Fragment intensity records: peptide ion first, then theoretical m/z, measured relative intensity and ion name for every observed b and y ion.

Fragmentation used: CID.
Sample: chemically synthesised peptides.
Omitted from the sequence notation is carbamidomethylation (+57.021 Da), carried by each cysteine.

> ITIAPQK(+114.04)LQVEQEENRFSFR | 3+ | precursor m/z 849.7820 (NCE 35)
1075.043 Th, 1000 = y16++
1110.561 Th, 619 = y17++
1167.104 Th, 405 = y18++
841.418 Th, 119 = y13++
962.487 Th, 119 = y14++
399.260 Th, 71 = b4
784.876 Th, 71 = y12++
1026.516 Th, 71 = y15++
671.313 Th, 48 = y10++
720.847 Th, 48 = y11++
1217.627 Th, 48 = y19++
328.223 Th, 24 = b3
413.720 Th, 24 = y6++
606.791 Th, 24 = y9++
712.389 Th, 24 = y5
732.414 Th, 24 = b12++
796.936 Th, 24 = b13++

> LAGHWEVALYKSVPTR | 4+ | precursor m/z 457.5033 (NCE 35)
571.974 Th, 1000 = y15+++
548.295 Th, 540 = y14+++
517.803 Th, 90 = y9++
373.219 Th, 70 = y3
482.285 Th, 50 = y8++
529.288 Th, 50 = y13+++
559.320 Th, 50 = y5
567.338 Th, 50 = y10++
724.898 Th, 50 = y12++
185.128 Th, 30 = b2
425.743 Th, 30 = y7++
483.601 Th, 30 = y12+++
631.859 Th, 30 = y11++
187.113 Th, 20 = y3++
345.538 Th, 20 = y9+++
347.669 Th, 20 = b6++
379.209 Th, 20 = b4
678.359 Th, 20 = b12++
344.211 Th, 10 = y6++
397.203 Th, 10 = b7++
432.722 Th, 10 = b8++
472.288 Th, 10 = y4
793.399 Th, 10 = b7

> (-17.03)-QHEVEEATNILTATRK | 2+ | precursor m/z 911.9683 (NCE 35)
1134.506 Th, 1000 = b10
689.430 Th, 960 = y6
1088.642 Th, 930 = y10
378.141 Th, 890 = b3
735.294 Th, 820 = b6
1217.685 Th, 820 = y11
1017.605 Th, 810 = y9
606.252 Th, 790 = b5
477.209 Th, 780 = b4
576.346 Th, 740 = y5
1346.727 Th, 740 = y12
806.332 Th, 500 = b7
1021.422 Th, 440 = b9
787.923 Th, 430 = y14++
802.515 Th, 330 = y7
475.299 Th, 310 = y4
723.402 Th, 310 = y13++
1247.590 Th, 290 = b11
1348.638 Th, 220 = b12
404.262 Th, 180 = y3
1445.796 Th, 170 = y13
838.916 Th, 150 = b15++
674.823 Th, 120 = b12++
916.557 Th, 80 = y8
303.214 Th, 50 = y2
458.782 Th, 40 = y8++
544.825 Th, 40 = y10++
609.346 Th, 40 = y11++
673.867 Th, 40 = y12++
760.865 Th, 40 = b14++
856.452 Th, 40 = y15++
511.215 Th, 30 = b9++
1574.838 Th, 30 = y14
509.306 Th, 20 = y9++
624.299 Th, 20 = b11++
710.341 Th, 20 = b13++
1676.824 Th, 20 = b15
1419.675 Th, 10 = b13
1520.723 Th, 10 = b14

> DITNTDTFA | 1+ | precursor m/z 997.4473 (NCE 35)
908.400 Th, 1000 = b8
761.331 Th, 270 = b7
769.336 Th, 110 = y7
660.284 Th, 90 = b6
545.257 Th, 80 = b5
668.289 Th, 40 = y6

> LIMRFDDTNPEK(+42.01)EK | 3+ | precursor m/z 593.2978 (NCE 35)
672.356 Th, 1000 = y5
776.412 Th, 980 = b6
553.769 Th, 670 = b9++
336.682 Th, 450 = y5++
1106.530 Th, 170 = b9
575.304 Th, 150 = y4
393.703 Th, 120 = y6++
496.747 Th, 120 = b8++
786.399 Th, 110 = y6
227.175 Th, 100 = b2
992.487 Th, 100 = b8
446.261 Th, 90 = y3
444.227 Th, 60 = y7++
891.439 Th, 60 = b7
666.816 Th, 30 = b11++
816.390 Th, 30 = b13++
832.901 Th, 30 = y13++
276.155 Th, 20 = y2
388.710 Th, 20 = b6++
514.317 Th, 20 = b4
559.254 Th, 20 = y9++
602.295 Th, 20 = b10++
710.839 Th, 20 = y11++
751.869 Th, 20 = b12++
887.447 Th, 20 = y7
501.741 Th, 10 = y8++
632.788 Th, 10 = y10++
661.385 Th, 10 = b5
1002.474 Th, 10 = y8

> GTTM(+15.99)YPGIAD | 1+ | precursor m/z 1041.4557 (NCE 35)
837.381 Th, 1000 = b8
908.418 Th, 740 = b9
472.240 Th, 620 = y5
635.304 Th, 160 = y6
883.387 Th, 60 = y8
570.223 Th, 50 = b5
782.339 Th, 50 = y7
724.297 Th, 30 = b7
667.276 Th, 10 = b6

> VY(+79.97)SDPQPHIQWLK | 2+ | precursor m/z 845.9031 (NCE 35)
1146.642 Th, 1000 = y9
921.531 Th, 730 = y7
545.164 Th, 680 = b4
796.369 Th, 350 = y12++
770.276 Th, 320 = b6
574.335 Th, 230 = y4
343.105 Th, 200 = b2
824.478 Th, 170 = y6
1245.530 Th, 150 = b10
1117.471 Th, 130 = b9
1544.693 Th, 130 = b12
674.854 Th, 110 = y11++
772.850 Th, 110 = b12++
1348.701 Th, 100 = y11
446.276 Th, 90 = y3
687.419 Th, 80 = y5
716.308 Th, 80 = b11++
1004.387 Th, 80 = b8
1431.609 Th, 70 = b11
1261.669 Th, 60 = y10
430.137 Th, 40 = b3
642.217 Th, 30 = b5
1049.589 Th, 30 = y8
559.239 Th, 20 = b9++
631.338 Th, 20 = y10++
867.328 Th, 20 = b7
260.197 Th, 10 = y2
461.269 Th, 10 = y7++
502.697 Th, 10 = b8++
525.298 Th, 10 = y8++
623.269 Th, 10 = b10++

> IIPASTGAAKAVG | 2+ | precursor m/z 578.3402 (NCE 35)
465.256 Th, 1000 = y11++
540.824 Th, 280 = b12++
929.505 Th, 140 = y11
981.573 Th, 80 = b11
491.290 Th, 60 = b11++
227.175 Th, 30 = b2
521.798 Th, 20 = y12++
910.536 Th, 20 = b10
374.240 Th, 10 = y4
445.277 Th, 10 = y5
482.297 Th, 10 = b5
761.415 Th, 10 = y9
782.441 Th, 10 = b9

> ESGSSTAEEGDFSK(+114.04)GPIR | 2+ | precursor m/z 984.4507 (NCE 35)
1090.564 Th, 1000 = y9
918.516 Th, 930 = y7
1219.607 Th, 720 = y10
442.277 Th, 640 = y4
771.447 Th, 600 = y6
1348.649 Th, 570 = y11
1419.686 Th, 350 = y12
876.413 Th, 310 = y16++
684.415 Th, 300 = y5
919.929 Th, 230 = y17++
1033.542 Th, 210 = y8
1526.624 Th, 210 = b14
804.387 Th, 190 = y14++
1050.386 Th, 130 = b11
1520.734 Th, 130 = y13
385.256 Th, 100 = y3
847.903 Th, 90 = y15++
760.871 Th, 80 = y13++
878.337 Th, 80 = b9
1793.782 Th, 80 = b17
1197.454 Th, 70 = b12
749.295 Th, 60 = b8
1583.646 Th, 60 = b15
710.347 Th, 50 = y12++
1607.766 Th, 40 = y14
549.215 Th, 30 = b6
620.252 Th, 30 = b7
935.359 Th, 30 = b10
1284.486 Th, 30 = b13
448.167 Th, 20 = b5
674.828 Th, 20 = y11++

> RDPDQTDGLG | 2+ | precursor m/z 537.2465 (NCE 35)
499.731 Th, 1000 = b9++
885.370 Th, 80 = b8
462.219 Th, 30 = y5
612.274 Th, 30 = b5
828.348 Th, 30 = b7
443.188 Th, 20 = b8++
484.215 Th, 20 = b4
713.321 Th, 20 = b6
272.135 Th, 10 = b2

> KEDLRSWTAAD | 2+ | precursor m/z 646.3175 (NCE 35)
579.799 Th, 1000 = b10++
544.280 Th, 460 = b9++
919.463 Th, 250 = y8
1163.533 Th, 150 = y10
1034.490 Th, 140 = y9
508.762 Th, 110 = b8++
915.468 Th, 110 = b7
373.172 Th, 100 = b3
458.238 Th, 80 = b7++
806.379 Th, 70 = y7
563.246 Th, 60 = y5
582.270 Th, 50 = y10++
729.389 Th, 40 = b6
1016.516 Th, 40 = b8
1087.553 Th, 40 = b9
258.145 Th, 30 = b2
377.167 Th, 30 = y4
486.256 Th, 30 = b4
205.082 Th, 20 = y2
460.235 Th, 20 = y8++
276.119 Th, 10 = y3

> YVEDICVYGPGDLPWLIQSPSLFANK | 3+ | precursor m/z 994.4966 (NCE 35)
970.517 Th, 1000 = y18++
863.462 Th, 970 = y8
1052.049 Th, 899 = y19++
776.430 Th, 505 = y7
1042.455 Th, 475 = b8
1104.605 Th, 475 = y10
864.970 Th, 424 = y15++
879.392 Th, 384 = b7
942.007 Th, 384 = y17++
1181.599 Th, 333 = y21++
750.914 Th, 323 = y13++
1101.583 Th, 293 = y20++
1481.662 Th, 293 = b13
1099.476 Th, 283 = b9
432.235 Th, 232 = y8++
620.293 Th, 232 = b5
807.456 Th, 222 = y14++
893.480 Th, 222 = y16++
1368.578 Th, 182 = b12
1217.689 Th, 172 = y11
479.261 Th, 141 = y4
780.323 Th, 141 = b6
507.209 Th, 91 = b4
702.388 Th, 91 = y12++
496.264 Th, 81 = y9++
1196.529 Th, 81 = b10
1253.551 Th, 81 = b11
1295.654 Th, 81 = y23++
1360.175 Th, 81 = y24++
332.193 Th, 71 = y3
552.806 Th, 71 = y10++
592.345 Th, 71 = y5
679.377 Th, 71 = y6
1238.141 Th, 71 = y22++
1500.821 Th, 71 = y13
1403.768 Th, 61 = y12
1728.932 Th, 61 = y15
609.348 Th, 51 = y11++
1409.710 Th, 51 = y25++
388.719 Th, 40 = y7++
392.182 Th, 40 = b3
296.676 Th, 20 = y5++
340.192 Th, 20 = y6++
1613.905 Th, 20 = y14
1764.794 Th, 20 = b15
1877.878 Th, 20 = b16
1990.962 Th, 20 = b17
1578.714 Th, 10 = b14
1785.953 Th, 10 = y16

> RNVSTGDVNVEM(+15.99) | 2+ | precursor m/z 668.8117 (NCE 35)
1042.528 Th, 1000 = b10
1171.570 Th, 510 = b11
829.416 Th, 470 = b8
508.207 Th, 310 = y4
943.459 Th, 250 = b9
295.096 Th, 240 = y2
558.299 Th, 170 = b5
730.348 Th, 150 = b7
880.372 Th, 140 = y8
586.289 Th, 130 = b11++
607.276 Th, 130 = y5
394.164 Th, 120 = y3
457.252 Th, 110 = b4
521.767 Th, 100 = b10++
370.220 Th, 90 = b3
779.324 Th, 80 = y7
967.404 Th, 80 = y9
615.321 Th, 60 = b6
722.303 Th, 30 = y6
472.233 Th, 20 = b9++

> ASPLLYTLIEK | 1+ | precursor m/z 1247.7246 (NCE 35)
972.576 Th, 1000 = b9
1089.655 Th, 948 = y9
859.492 Th, 776 = b8
603.371 Th, 569 = y5
766.435 Th, 396 = y6
1101.619 Th, 345 = b10
746.408 Th, 328 = b7
645.361 Th, 276 = b6
879.519 Th, 241 = y7
482.297 Th, 155 = b5
502.324 Th, 138 = y4
1176.688 Th, 69 = y10